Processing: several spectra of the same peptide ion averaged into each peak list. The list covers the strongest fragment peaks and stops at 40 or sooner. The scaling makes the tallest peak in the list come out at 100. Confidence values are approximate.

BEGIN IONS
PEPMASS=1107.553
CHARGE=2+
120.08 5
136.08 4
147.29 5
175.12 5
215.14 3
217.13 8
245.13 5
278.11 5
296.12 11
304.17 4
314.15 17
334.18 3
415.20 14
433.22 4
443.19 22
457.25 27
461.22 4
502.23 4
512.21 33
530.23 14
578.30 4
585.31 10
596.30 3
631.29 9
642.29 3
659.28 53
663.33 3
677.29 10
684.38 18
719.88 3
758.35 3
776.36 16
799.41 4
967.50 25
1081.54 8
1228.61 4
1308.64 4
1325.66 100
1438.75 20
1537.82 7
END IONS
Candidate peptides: {"Q[Gln->pyro-Glu]SPFSFVLPFNPADVQPNAR": "99%"}
Modifications: cyclisation to pyroglutamate on Q1
Chemical formula: C103H148N26O29
Calculated monoisotopic mass: 2213.0906 Da
Share of listed intensity explained: 90%
Order not fixed by the main ion series: Q1-P3, P12-A13, P17-A19
Fragment annotation: 1325.66 -> y12, 659.28 -> b6-18, 512.21 -> b5-18, 457.25 -> y4, 967.50 -> y9, 443.19 -> b4, 1438.75 -> y13, 684.38 -> y6, 776.36 -> b7, 530.23 -> b5, 415.20 -> a4, 296.12 -> b3, 585.31 -> y5, 677.29 -> b6, 217.13 -> PF-28 internal, 1081.54 -> y10, 1537.82 -> y14, 245.13 -> PF internal, 175.12 -> y1, 120.08 -> immonium F, 278.11 -> b3-18, 799.41 -> y7, 502.23 -> a5, 1308.64 -> y12-17, 578.30 -> PFSFV internal, 1228.61 -> y11, 719.88 -> y13^2, 642.29 -> PFNPAD internal, 334.18 -> SFV internal, 663.33 -> y12^2, 758.35 -> b7-18

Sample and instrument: Source species: Escherichia coli. Fragmentation: HCD.